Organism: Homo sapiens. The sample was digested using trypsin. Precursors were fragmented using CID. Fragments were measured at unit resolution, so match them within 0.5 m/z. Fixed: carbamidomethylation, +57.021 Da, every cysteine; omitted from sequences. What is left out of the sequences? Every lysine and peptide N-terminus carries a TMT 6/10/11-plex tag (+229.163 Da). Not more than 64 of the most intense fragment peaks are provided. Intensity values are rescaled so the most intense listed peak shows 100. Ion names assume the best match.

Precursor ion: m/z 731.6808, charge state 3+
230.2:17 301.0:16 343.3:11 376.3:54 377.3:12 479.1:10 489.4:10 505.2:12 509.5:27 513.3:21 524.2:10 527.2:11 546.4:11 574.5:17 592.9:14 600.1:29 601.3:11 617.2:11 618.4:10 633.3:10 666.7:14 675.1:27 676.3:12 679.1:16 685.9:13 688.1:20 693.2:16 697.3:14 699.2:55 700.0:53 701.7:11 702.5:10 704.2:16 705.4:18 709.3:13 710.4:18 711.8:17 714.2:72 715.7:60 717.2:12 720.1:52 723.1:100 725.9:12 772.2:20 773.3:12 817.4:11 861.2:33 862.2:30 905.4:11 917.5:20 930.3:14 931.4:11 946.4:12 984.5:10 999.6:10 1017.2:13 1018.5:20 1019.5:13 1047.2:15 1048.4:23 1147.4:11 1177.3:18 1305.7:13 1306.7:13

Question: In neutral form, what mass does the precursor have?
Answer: 2192.021 Da, calculated as (m/z − 1.00728) × 3.

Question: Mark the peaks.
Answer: 376.3 (y1 +K); 513.3 (y2 +H); 600.1 (y3 +S); 772.2 (y5 +GD); 930.3 (y7 +GT); 1017.2 (y8 +S); 509.5 (y8++); 666.7 (y10++ +WE); 675.1 (b4); 861.2 (b5 +W); 1047.2 (b6 +W); 697.3 (y4-H2O); 725.9 (prec-H2O+++); 377.3 (y1 13C); 601.3 (y3 13C); 676.3 (b4 13C); 773.3 (y5 13C)

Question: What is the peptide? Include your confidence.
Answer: {"MGPCWWESGTGDSHK": 0.99}

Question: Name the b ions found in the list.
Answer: b4, b5 and b6.

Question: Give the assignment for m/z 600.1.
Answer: m/z 600.1 is y3: the last 3 residues (SHK), charge 1+.

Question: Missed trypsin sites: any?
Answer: Zero.